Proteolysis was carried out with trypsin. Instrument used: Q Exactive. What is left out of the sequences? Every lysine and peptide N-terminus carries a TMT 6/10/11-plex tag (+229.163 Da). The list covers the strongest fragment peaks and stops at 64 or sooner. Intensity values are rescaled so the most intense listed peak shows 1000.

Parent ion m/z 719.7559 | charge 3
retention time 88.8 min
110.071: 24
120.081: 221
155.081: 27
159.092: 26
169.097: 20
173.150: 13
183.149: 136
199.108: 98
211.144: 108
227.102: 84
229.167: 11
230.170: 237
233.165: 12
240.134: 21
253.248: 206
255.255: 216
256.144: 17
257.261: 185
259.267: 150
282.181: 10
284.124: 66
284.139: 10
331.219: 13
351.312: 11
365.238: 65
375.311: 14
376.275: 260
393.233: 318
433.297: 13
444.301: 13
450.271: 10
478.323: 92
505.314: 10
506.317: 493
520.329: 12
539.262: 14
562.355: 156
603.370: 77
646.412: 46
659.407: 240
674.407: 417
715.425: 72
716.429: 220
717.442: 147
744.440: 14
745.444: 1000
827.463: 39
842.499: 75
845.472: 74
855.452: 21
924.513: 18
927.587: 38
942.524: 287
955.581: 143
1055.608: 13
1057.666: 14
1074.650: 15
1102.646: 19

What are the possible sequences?
YIPAAPIFLPEGPWK
Probability correct: 0.99
Alternative assignments: none found

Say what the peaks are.
745.44 is b5, 506.32 is b2, 674.41 is b4, 393.23 is b1, 942.52 is y6, 376.28 is y1, 659.41 is y3, 230.17 is cleaved tag, 120.08 is immonium F, 716.43 is y4, 562.36 is y2, 955.58 is b7, 183.15 is int IP-CO, 211.14 is int IP, 199.11 is int PE-CO, 478.32 is a2, 227.10 is int PE, 603.37 is b3, 842.50 is b6, 845.47 is y5, 284.12 is int PEG, 365.24 is a1, 646.41 is a4, 827.46 is y5-H2O, 927.59 is a7, 155.08 is int GP, 159.09 is immonium W, 240.13 is int PAA, 169.10 is int PA, 1102.65 is b8, 924.51 is y6-H2O, 256.14 is int PW-CO, 1074.65 is a8, 1055.61 is y7, 284.14 is int PW, 450.27 is int PAAPI, 282.18 is int IPA

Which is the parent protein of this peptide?
glutamate N-acetyltransferase (KIW84_061833, A0A9D4W3I3, Pisum sativum), residues 79 to 93.